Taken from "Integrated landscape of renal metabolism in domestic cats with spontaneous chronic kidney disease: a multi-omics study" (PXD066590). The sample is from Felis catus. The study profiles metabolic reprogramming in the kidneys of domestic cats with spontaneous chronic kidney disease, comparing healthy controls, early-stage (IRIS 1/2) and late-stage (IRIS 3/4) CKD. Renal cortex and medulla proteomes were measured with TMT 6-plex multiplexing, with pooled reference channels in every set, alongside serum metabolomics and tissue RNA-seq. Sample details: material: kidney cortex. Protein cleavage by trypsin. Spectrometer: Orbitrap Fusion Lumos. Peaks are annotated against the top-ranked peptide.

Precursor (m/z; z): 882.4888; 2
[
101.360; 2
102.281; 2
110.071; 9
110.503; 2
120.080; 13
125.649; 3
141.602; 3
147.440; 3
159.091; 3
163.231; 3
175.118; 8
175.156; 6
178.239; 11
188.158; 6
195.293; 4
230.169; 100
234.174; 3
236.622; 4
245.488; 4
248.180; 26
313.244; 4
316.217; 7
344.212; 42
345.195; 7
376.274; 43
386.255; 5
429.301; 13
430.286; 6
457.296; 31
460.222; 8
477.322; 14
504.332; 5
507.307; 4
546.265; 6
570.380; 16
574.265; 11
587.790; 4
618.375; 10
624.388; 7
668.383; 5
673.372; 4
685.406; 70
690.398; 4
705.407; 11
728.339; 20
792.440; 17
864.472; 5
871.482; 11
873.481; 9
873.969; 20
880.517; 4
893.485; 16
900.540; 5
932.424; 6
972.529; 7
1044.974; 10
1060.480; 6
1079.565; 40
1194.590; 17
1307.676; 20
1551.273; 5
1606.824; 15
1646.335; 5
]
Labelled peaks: y(1) = 376.27; y(2) = 504.33; y(3) = 618.38; y(4) = 705.41; y(5) = 792.44; y(6) = 893.49; y(7) = 1079.57; y(8) = 1194.59; y(9) = 1307.68; b(1) = 344.21; b(2) = 457.30; b(3) = 570.38; b(4) = 685.41; b(5) = 871.48; b(6) = 972.53; b(4)-NH3 = 668.38; a(1) = 316.22; a(2) = 429.30; prec-H2O(2+) = 873.48; prec-NH3(2+) = 873.97; immonium W = 159.09; cleaved tag = 230.17
Match: (tmt)-NILDWTSSNQK(tmt) 0.99
Calculated monoisotopic mass: 1762.9619 Da
Intensity explained: 65%
Bonds covered: 10 of 10
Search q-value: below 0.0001
Source protein: Alpha-galactosidase (GLA, A0ABI7Y955)
Position in protein: 246-256
Protein's organism: Felis catus
Residues whose order the peaks leave open: none